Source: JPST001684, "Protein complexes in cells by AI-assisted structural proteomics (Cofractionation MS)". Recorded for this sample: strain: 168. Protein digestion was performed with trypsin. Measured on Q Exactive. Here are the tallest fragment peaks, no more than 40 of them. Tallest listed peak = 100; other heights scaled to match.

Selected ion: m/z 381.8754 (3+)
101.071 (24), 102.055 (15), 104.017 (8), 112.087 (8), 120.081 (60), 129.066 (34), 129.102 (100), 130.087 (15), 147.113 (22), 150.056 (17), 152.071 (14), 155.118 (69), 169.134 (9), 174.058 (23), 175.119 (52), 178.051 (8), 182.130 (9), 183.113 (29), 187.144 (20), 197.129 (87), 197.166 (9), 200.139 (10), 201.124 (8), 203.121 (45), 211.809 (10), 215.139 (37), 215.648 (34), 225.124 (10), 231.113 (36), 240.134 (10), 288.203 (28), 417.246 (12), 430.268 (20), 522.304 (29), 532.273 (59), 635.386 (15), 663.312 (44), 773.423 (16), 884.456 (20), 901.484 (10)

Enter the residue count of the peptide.
It has 9 residues.

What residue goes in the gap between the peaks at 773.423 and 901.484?
Peak-to-peak difference 128.061; matches glutamine (Q), residue mass 128.059.

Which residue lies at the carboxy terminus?
That is arginine (R).

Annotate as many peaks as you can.
175.119 y1 +R | 215.648 y3^2 +VR | 773.423 y6 +VED | 901.484 y7 +Q | 884.456 y7-NH3 | 225.124 b2-H2O | 102.055 a1 | 215.139 a2 | 101.071 Imm-Q | 112.087 Imm-R-NH3

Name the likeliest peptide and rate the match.
EIQVEDVRR
Posterior probability: 85%

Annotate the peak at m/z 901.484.
That's y7 at m/z 901.484, in other words the last 7 residues (QVEDVRR), charge 1+.

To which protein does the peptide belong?
Cell division protein FtsA (ftsA, P28264), residues 101 to 109.